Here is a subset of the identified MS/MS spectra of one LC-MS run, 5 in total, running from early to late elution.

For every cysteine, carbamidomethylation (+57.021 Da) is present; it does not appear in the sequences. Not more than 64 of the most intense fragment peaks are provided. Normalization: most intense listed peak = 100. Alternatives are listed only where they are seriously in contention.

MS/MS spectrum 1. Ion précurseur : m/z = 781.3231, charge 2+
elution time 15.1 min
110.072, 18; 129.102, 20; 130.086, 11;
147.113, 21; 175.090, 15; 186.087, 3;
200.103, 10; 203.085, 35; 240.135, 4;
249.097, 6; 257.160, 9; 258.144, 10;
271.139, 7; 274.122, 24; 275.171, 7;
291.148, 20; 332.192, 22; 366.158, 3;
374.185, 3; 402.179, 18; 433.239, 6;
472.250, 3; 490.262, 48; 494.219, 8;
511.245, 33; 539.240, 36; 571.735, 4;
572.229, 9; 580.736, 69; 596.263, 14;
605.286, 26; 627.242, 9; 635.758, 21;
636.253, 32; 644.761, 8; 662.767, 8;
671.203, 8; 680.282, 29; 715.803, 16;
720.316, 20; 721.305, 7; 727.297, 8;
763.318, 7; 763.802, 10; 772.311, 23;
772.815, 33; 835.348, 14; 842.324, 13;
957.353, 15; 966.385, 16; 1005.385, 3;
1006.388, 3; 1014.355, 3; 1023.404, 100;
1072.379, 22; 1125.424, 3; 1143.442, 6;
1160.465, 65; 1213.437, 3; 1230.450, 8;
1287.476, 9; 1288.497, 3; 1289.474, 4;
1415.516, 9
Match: MAAQHGMDDDGTGQK (high, 99%)
Neutral mass: 1560.632 Da
Interpreted peaks:
110.072, 18 imm H; 129.102, 20 y1-H2O; 130.086, 11 y1-NH3;
147.113, 21 y1; 175.090, 15 a2; 186.087, 3 int GQ;
200.103, 10 int AQ; 203.085, 35 b2; 240.135, 4 ?;
249.097, 6 ?; 257.160, 9 y2-H2O; 258.144, 10 y2-NH3;
271.139, 7 int AAQ; 274.122, 24 b3; 275.171, 7 y2;
291.148, 20 ?; 332.192, 22 y3; 366.158, 3 ?;
374.185, 3 a4; 402.179, 18 b4; 433.239, 6 y4;
472.250, 3 y5-H2O; 490.262, 48 y5; 494.219, 8 ?;
511.245, 33 a5; 539.240, 36 b5; 571.735, 4 y11-H2O²⁺;
572.229, 9 y11-NH3²⁺; 580.736, 69 y11²⁺; 596.263, 14 b6;
605.286, 26 y6; 627.242, 9 ?; 635.758, 21 y12-H2O²⁺;
636.253, 32 y12-NH3²⁺; 644.761, 8 y12²⁺; 662.767, 8 ?;
671.203, 8 ?; 680.282, 29 y13²⁺; 715.803, 16 y14²⁺;
720.316, 20 y7; 721.305, 7 ?; 727.297, 8 b7;
763.318, 7 ?; 763.802, 10 ?; 772.311, 23 precursor-H2O²⁺;
772.815, 33 precursor-NH3²⁺; 835.348, 14 y8; 842.324, 13 b8;
957.353, 15 b9; 966.385, 16 y9; 1005.385, 3 y10-H2O;
1006.388, 3 y10-NH3; 1014.355, 3 ?; 1023.404, 100 y10;
1072.379, 22 b10; 1125.424, 3 ?; 1143.442, 6 y11-NH3;
1160.465, 65 y11; 1213.437, 3 b12-NH3; 1230.450, 8 b12;
1287.476, 9 b13; 1288.497, 3 ?; 1289.474, 4 ?;
1415.516, 9 b14

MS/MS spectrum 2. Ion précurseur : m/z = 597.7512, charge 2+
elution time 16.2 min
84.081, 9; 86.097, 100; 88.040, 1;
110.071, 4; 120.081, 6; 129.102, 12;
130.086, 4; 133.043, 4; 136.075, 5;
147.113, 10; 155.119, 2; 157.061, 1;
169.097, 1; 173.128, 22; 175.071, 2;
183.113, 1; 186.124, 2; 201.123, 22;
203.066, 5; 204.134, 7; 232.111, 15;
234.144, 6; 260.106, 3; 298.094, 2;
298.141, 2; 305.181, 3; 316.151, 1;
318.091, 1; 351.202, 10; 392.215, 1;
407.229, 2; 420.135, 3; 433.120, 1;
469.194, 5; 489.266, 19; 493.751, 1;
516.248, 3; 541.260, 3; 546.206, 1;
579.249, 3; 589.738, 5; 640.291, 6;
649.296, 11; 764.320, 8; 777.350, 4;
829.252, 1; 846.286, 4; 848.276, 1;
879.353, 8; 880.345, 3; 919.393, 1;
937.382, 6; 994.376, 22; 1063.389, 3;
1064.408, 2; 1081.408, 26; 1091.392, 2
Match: ISDDDCPSASK (high, 99%)
Neutral mass: 1193.488 Da
Interpreted peaks:
84.081, 9 imm K-NH3; 86.097, 100 imm L/I; 88.040, 1 imm D;
110.071, 4 ?; 120.081, 6 ?; 129.102, 12 y1-H2O;
130.086, 4 y1-NH3; 133.043, 4 imm C(cam); 136.075, 5 ?;
147.113, 10 y1; 155.119, 2 ?; 157.061, 1 ?;
169.097, 1 ?; 173.128, 22 a2; 175.071, 2 int SD-CO;
183.113, 1 b2-H2O; 186.124, 2 ?; 201.123, 22 b2;
203.066, 5 int SD; 204.134, 7 ?; 232.111, 15 ?;
234.144, 6 y2; 260.106, 3 ?; 298.094, 2 ?;
298.141, 2 b3-H2O; 305.181, 3 y3; 316.151, 1 b3;
318.091, 1 int SDD; 351.202, 10 ?; 392.215, 1 y4;
407.229, 2 ?; 420.135, 3 ?; 433.120, 1 int SDDD;
469.194, 5 ?; 489.266, 19 y5; 493.751, 1 ?;
516.248, 3 ?; 541.260, 3 ?; 546.206, 1 b5;
579.249, 3 ?; 589.738, 5 ?; 640.291, 6 ?;
649.296, 11 y6; 764.320, 8 y7; 777.350, 4 ?;
829.252, 1 ?; 846.286, 4 ?; 848.276, 1 ?;
879.353, 8 y8; 880.345, 3 ?; 919.393, 1 ?;
937.382, 6 ?; 994.376, 22 y9; 1063.389, 3 y10-H2O;
1064.408, 2 ?; 1081.408, 26 y10; 1091.392, 2 ?

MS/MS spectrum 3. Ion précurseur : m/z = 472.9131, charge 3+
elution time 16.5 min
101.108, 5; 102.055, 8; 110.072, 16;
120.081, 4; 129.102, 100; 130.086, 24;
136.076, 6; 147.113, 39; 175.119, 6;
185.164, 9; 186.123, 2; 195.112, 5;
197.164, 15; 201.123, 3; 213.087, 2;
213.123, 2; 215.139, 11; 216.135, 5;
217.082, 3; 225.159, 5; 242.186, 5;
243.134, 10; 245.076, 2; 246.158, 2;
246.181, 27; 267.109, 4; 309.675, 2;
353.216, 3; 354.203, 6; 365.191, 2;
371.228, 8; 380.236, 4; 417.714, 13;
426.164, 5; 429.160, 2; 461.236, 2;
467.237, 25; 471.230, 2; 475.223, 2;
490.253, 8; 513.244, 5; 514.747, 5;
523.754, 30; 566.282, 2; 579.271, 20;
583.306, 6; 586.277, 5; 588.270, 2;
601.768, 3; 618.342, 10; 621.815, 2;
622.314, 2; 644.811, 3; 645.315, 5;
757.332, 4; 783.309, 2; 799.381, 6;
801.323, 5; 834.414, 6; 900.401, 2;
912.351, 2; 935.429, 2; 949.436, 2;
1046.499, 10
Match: KIEPDSEKDEVK (high, 99%)
Neutral mass: 1415.717 Da
Interpreted peaks:
101.108, 5 a1; 102.055, 8 imm E; 110.072, 16 ?;
120.081, 4 ?; 129.102, 100 y1-H2O; 130.086, 24 y1-NH3;
136.076, 6 ?; 147.113, 39 y1; 175.119, 6 ?;
185.164, 9 ?; 186.123, 2 ?; 195.112, 5 ?;
197.164, 15 ?; 201.123, 3 ?; 213.087, 2 int PD;
213.123, 2 ?; 215.139, 11 int IE-CO; 216.135, 5 ?;
217.082, 3 int SE; 225.159, 5 b2-NH3; 242.186, 5 b2;
243.134, 10 int IE; 245.076, 2 int DE; 246.158, 2 ?;
246.181, 27 y2; 267.109, 4 ?; 309.675, 2 y5²⁺;
353.216, 3 b3-H2O; 354.203, 6 b3-NH3; 365.191, 2 y6-H2O²⁺;
371.228, 8 b3; 380.236, 4 ?; 417.714, 13 y7²⁺;
426.164, 5 ?; 429.160, 2 int EPDS; 461.236, 2 ?;
467.237, 25 precursor-NH3³⁺; 471.230, 2 ?; 475.223, 2 y8²⁺;
490.253, 8 y4; 513.244, 5 b9-NH3²⁺; 514.747, 5 y9-H2O²⁺;
523.754, 30 y9²⁺; 566.282, 2 b5-NH3; 579.271, 20 y10-H2O²⁺;
583.306, 6 b5; 586.277, 5 b10²⁺; 588.270, 2 y10²⁺;
601.768, 3 ?; 618.342, 10 y5; 621.815, 2 ?;
622.314, 2 ?; 644.811, 3 y11²⁺; 645.315, 5 ?;
757.332, 4 ?; 783.309, 2 ?; 799.381, 6 b7;
801.323, 5 ?; 834.414, 6 y7; 900.401, 2 ?;
912.351, 2 ?; 935.429, 2 ?; 949.436, 2 y8;
1046.499, 10 y9

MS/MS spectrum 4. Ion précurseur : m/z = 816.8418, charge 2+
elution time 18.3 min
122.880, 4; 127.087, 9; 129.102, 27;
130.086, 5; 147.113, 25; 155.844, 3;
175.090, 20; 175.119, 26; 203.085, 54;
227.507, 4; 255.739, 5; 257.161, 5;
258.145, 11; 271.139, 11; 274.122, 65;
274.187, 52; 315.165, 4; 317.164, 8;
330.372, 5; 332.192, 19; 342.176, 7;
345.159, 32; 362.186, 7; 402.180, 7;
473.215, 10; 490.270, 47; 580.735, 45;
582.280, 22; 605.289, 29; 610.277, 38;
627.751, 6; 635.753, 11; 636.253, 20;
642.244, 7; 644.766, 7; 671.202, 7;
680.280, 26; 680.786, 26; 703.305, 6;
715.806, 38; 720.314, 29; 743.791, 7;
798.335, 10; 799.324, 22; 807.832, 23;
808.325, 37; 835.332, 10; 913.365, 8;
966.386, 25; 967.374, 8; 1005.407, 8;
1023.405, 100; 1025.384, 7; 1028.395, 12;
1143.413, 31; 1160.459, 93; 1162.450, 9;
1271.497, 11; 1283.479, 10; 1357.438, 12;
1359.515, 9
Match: AMAAQHGMDDDGTGQK (high, 99%)
Neutral mass: 1631.669 Da
Interpreted peaks:
122.880, 4 ?; 127.087, 9 ?; 129.102, 27 y1-H2O;
130.086, 5 y1-NH3; 147.113, 25 y1; 155.844, 3 ?;
175.090, 20 a2; 175.119, 26 ?; 203.085, 54 b2;
227.507, 4 ?; 255.739, 5 ?; 257.161, 5 y2-H2O;
258.145, 11 y2-NH3; 271.139, 11 int AAQ; 274.122, 65 b3;
274.187, 52 ?; 315.165, 4 y3-NH3; 317.164, 8 a4;
330.372, 5 ?; 332.192, 19 y3; 342.176, 7 ?;
345.159, 32 b4; 362.186, 7 ?; 402.180, 7 int MAAQ;
473.215, 10 b5; 490.270, 47 y5; 580.735, 45 y11²⁺;
582.280, 22 a6; 605.289, 29 y6; 610.277, 38 b6;
627.751, 6 ?; 635.753, 11 y12-H2O²⁺; 636.253, 20 y12-NH3²⁺;
642.244, 7 b13-H2O²⁺; 644.766, 7 y12²⁺; 671.202, 7 ?;
680.280, 26 y13²⁺; 680.786, 26 y13²⁺ iso1; 703.305, 6 ?;
715.806, 38 y14²⁺; 720.314, 29 y7; 743.791, 7 b15²⁺;
798.335, 10 b8; 799.324, 22 ?; 807.832, 23 precursor-H2O²⁺;
808.325, 37 precursor-NH3²⁺; 835.332, 10 y8; 913.365, 8 b9;
966.386, 25 y9; 967.374, 8 ?; 1005.407, 8 y10-H2O;
1023.405, 100 y10; 1025.384, 7 ?; 1028.395, 12 b10;
1143.413, 31 b11; 1160.459, 93 y11; 1162.450, 9 ?;
1271.497, 11 y12-NH3; 1283.479, 10 b13-H2O; 1357.438, 12 ?;
1359.515, 9 ?

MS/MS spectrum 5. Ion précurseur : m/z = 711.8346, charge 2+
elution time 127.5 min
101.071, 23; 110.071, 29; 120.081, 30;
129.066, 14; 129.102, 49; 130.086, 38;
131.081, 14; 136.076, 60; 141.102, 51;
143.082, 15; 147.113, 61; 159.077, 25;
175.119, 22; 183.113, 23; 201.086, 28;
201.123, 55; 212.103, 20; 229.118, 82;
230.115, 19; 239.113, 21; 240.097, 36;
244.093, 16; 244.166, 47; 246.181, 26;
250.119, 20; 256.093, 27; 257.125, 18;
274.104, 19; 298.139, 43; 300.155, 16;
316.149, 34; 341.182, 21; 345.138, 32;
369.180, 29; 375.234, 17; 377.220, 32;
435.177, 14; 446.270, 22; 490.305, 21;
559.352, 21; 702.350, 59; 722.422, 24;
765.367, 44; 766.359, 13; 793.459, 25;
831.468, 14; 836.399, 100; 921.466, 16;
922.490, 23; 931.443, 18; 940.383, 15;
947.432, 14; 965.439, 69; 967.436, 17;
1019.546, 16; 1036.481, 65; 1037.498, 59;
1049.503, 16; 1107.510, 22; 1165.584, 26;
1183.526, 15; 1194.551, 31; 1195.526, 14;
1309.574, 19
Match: LDSAAEACDIMVK (high, 99%)
Neutral mass: 1421.655 Da
Interpreted peaks:
101.071, 23 ?; 110.071, 29 ?; 120.081, 30 ?;
129.066, 14 ?; 129.102, 49 y1-H2O; 130.086, 38 y1-NH3;
131.081, 14 int SA-CO; 136.076, 60 ?; 141.102, 51 ?;
143.082, 15 int AA; 147.113, 61 y1; 159.077, 25 int SA;
175.119, 22 ?; 183.113, 23 ?; 201.086, 28 int AE;
201.123, 55 a2; 212.103, 20 int SAA-H2O; 229.118, 82 b2;
230.115, 19 int SAA; 239.113, 21 ?; 240.097, 36 ?;
244.093, 16 ?; 244.166, 47 ?; 246.181, 26 y2;
250.119, 20 ?; 256.093, 27 int DSA-H2O; 257.125, 18 ?;
274.104, 19 int DSA; 298.139, 43 b3-H2O; 300.155, 16 ?;
316.149, 34 b3; 341.182, 21 ?; 345.138, 32 int DSAA;
369.180, 29 b4-H2O; 375.234, 17 ?; 377.220, 32 y3;
435.177, 14 ?; 446.270, 22 ?; 490.305, 21 y4;
559.352, 21 ?; 702.350, 59 ?; 722.422, 24 ?;
765.367, 44 y6; 766.359, 13 ?; 793.459, 25 ?;
831.468, 14 ?; 836.399, 100 y7; 921.466, 16 ?;
922.490, 23 ?; 931.443, 18 ?; 940.383, 15 ?;
947.432, 14 y8-H2O; 965.439, 69 y8; 967.436, 17 ?;
1019.546, 16 ?; 1036.481, 65 y9; 1037.498, 59 ?;
1049.503, 16 ?; 1107.510, 22 y10; 1165.584, 26 ?;
1183.526, 15 ?; 1194.551, 31 y11; 1195.526, 14 ?;
1309.574, 19 y12

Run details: The material is from Homo sapiens. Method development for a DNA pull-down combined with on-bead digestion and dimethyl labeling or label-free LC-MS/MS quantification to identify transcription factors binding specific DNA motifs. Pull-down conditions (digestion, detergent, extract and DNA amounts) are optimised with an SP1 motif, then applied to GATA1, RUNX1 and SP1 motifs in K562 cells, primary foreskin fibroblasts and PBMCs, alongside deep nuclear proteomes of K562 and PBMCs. Sample conditions: material: peripheral blood mononuclear cell nuclear extract; treatment: none (nuclear proteome); extract: nuclear extract, FASP digest; method: label-free, SAX fractionation; fraction: SAX pH 8. Frag. method: HCD.